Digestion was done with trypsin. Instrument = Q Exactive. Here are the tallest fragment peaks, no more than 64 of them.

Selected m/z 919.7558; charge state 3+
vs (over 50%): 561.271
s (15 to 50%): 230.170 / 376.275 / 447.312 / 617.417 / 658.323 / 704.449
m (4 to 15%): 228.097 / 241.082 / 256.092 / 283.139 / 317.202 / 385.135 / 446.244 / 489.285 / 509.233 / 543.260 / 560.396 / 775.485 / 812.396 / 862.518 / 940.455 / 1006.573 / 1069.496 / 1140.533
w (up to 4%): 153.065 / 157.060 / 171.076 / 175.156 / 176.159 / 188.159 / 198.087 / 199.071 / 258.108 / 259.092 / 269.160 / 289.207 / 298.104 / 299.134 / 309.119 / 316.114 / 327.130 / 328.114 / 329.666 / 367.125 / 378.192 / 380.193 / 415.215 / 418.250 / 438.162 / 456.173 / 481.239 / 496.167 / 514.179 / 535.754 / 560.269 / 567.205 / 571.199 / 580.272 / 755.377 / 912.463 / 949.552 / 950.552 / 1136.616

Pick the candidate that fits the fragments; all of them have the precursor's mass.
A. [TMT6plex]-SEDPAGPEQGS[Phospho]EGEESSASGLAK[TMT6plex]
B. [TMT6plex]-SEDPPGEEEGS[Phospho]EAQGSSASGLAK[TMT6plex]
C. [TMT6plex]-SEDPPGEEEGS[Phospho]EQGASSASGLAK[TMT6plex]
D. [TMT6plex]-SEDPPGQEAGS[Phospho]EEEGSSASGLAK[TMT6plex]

Answer D: [TMT6plex]-SEDPPGQEAGS[Phospho]EEEGSSASGLAK[TMT6plex].

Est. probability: 0.99
Ion assignments:
b3: 561.271
y1: 376.275
y2: 447.312
whole tag: 230.170
y5: 704.449
y4: 617.417
b4: 658.323
y6: 775.485
y3: 560.396
b2: 446.244
b8: 1069.496
y7: 862.518
b1: 317.202
y9: 1006.573
b7: 940.455
b3-H2O: 543.260
b9: 1140.533
int. PPGQE: 509.233
b6: 812.396
int. PGQ: 283.139
int. EE-H2O: 241.082
int. PPGQ: 380.193
a2: 418.250
a7: 912.463
int. EE: 259.092
int. QE: 258.108
y8: 949.552
int. PPGQEA: 580.272
a1: 289.207
b5: 755.377
int. EEG-H2O: 298.104
int. EEG: 316.114